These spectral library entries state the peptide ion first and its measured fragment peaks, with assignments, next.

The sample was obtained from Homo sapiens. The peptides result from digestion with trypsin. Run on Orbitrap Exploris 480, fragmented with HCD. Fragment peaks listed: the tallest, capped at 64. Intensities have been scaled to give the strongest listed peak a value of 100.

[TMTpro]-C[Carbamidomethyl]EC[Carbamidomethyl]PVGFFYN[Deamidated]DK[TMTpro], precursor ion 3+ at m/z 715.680
[110.0711]=22.73
[112.0756]=4.59
[115.0865]=4.80
[120.0806]=100.00 <F immonium>
[136.0755]=40.85 <Y immonium>
[138.0549]=3.76
[158.0923]=4.34
[159.0917]=12.70
[169.1332]=25.54 <int(PV-CO)>
[173.1282]=4.93
[175.1187]=17.34
[177.1021]=6.04 <int(GF-CO)>
[197.1283]=7.99 <int(PV)>
[202.1795]=3.89
[205.0967]=3.61 <int(GF)>
[212.1031]=3.75
[215.1385]=4.14
[230.1699]=23.59
[232.1765]=6.63
[233.1798]=9.86
[254.1495]=8.46 <int(PVG)>
[277.2237]=4.51
[283.1427]=8.48
[297.6468]=3.98
[305.2137]=27.24 <cleaved tag>
[306.1603]=7.21
[323.2246]=58.57
[332.1580]=4.08
[376.2871]=3.87
[377.6626]=3.60
[380.6840]=4.63
[388.2876]=14.18
[404.2827]=6.74
[418.2984]=16.26
[440.2823]=11.35
[451.3193]=62.81 <y1>
[461.7258]=3.67
[465.2445]=12.09 <b1>
[538.3510]=14.62
[546.3541]=4.47
[562.3491]=3.90
[564.4019]=10.42
[566.3448]=16.20 <y2>
[594.2856]=13.04 <b2>
[603.3764]=11.05
[651.4348]=5.99
[663.3055]=9.39
[680.3745]=3.69
[681.3738]=31.84 <y3>
[683.4045]=3.98
[688.4664]=4.09
[726.3199]=11.71 <a3>
[753.3164]=3.74
[754.3170]=68.10 <b3>
[793.3829]=3.96
[794.3849]=5.26
[844.4340]=20.93 <y4>
[907.4664]=4.83
[922.4452]=7.55 <a5>
[950.4374]=11.80 <b5>
[991.5046]=6.26 <y5>
[1007.4571]=22.27 <b6>
[1036.5020]=6.04
[1126.5319]=5.04
Match confidence: near certain, 99%

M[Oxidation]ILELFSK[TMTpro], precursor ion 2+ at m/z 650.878
[110.0710]=9.59
[112.0755]=6.86
[116.0704]=6.91
[120.0806]=31.14 <F immonium>
[124.1118]=5.90
[136.0755]=19.38
[141.1022]=6.19
[155.0810]=6.19
[159.0918]=4.88
[169.1331]=34.53
[171.0768]=4.81
[171.1127]=17.91
[175.1188]=10.29
[181.0969]=11.86
[197.1282]=9.96 <b2-CH4SO>
[199.1076]=10.50
[200.0546]=5.20
[230.1696]=16.29
[233.1313]=100.00 <a2>
[233.1797]=12.10
[243.1334]=19.87
[261.1262]=53.51 <b2>
[305.2135]=26.33 <cleaved tag>
[310.2121]=15.22 <b3-CH4SO>
[323.2243]=22.83
[337.1500]=12.19
[356.2001]=4.54 <b3-H2O>
[356.2172]=8.03 <int(ILE)>
[372.7323]=7.41
[374.2104]=25.47 <b3>
[376.2871]=7.72
[388.2873]=12.39
[390.1679]=5.01
[404.2826]=40.46
[418.2979]=8.03
[439.2550]=6.13 <b4-CH4SO>
[440.2828]=5.28
[451.3190]=40.53 <y1>
[452.2838]=4.85
[465.7799]=12.83
[475.3188]=13.84
[503.2527]=7.11 <b4>
[508.3396]=5.24
[538.3511]=43.52 <y2>
[544.3411]=7.70
[562.3514]=24.69
[592.8482]=4.46
[595.3697]=5.40
[600.4029]=10.05
[607.3468]=4.75
[671.4401]=17.54
[675.4349]=13.39
[685.4192]=60.84 <y3>
[734.4710]=4.48
[744.4573]=42.10
[762.4666]=41.48
[798.5012]=31.04 <y4>
[833.4852]=4.37
[847.5540]=6.06
[857.5376]=17.38
[875.5489]=9.97
[927.5436]=20.13 <y5>
[1040.6316]=16.33 <y6>
[1140.6271]=5.56
Match confidence: near certain, 99%

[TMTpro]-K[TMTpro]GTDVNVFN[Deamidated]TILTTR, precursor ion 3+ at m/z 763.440
[110.0710]=14.50
[120.0805]=21.61 <F immonium>
[136.0754]=15.59
[158.0920]=7.41 <y1-NH3>
[159.0913]=8.28
[173.1279]=6.73
[175.1185]=33.32 <y1>
[186.0868]=7.56
[201.1232]=6.96
[228.1336]=13.60
[230.1128]=9.43
[230.1695]=35.13
[232.1763]=8.18
[233.1797]=12.51
[251.1709]=7.97
[305.2137]=27.40 <cleaved tag>
[323.2242]=23.40
[336.2234]=8.47
[376.2867]=14.44
[377.2134]=8.56 <y3>
[388.2871]=9.79
[404.2819]=100.00
[451.3188]=42.61
[490.2952]=8.87 <y4>
[505.3046]=6.71
[505.8084]=42.25 <b4++>
[516.1742]=7.74
[555.3422]=10.45 <b5++>
[564.4024]=15.91
[600.4022]=39.97
[603.3799]=6.89 <y5>
[612.3637]=39.97 <b6++>
[647.9034]=6.65
[660.4012]=14.06
[661.8985]=24.68 <b7++>
[671.4395]=72.11
[704.4283]=78.81 <y6>
[757.7680]=10.08 <precursor-NH3+++>
[770.5075]=35.17
[792.9448]=23.19 <b9++>
[819.4547]=15.22 <y7>
[834.4633]=12.14 <b10-H2O++>
[843.4692]=15.84 <b10++>
[855.4940]=6.46
[898.5666]=10.34
[899.5688]=12.82
[911.5674]=6.78
[966.5228]=36.12 <y8>
[992.5521]=6.44
[1030.0734]=12.05
[1058.5884]=15.49
[1064.0884]=25.88
[1064.5890]=50.13
[1066.5955]=69.80
[1179.6346]=19.95 <y10>
[1278.7036]=41.28 <y11>
[1369.8289]=7.76
[1393.7343]=8.00 <y12>
[1551.7986]=19.81 <y14>
[1968.0466]=6.63
[1974.0573]=7.58
[1976.0609]=7.15
[1978.0651]=8.95
[1980.0668]=7.05
Match confidence: near certain, 99%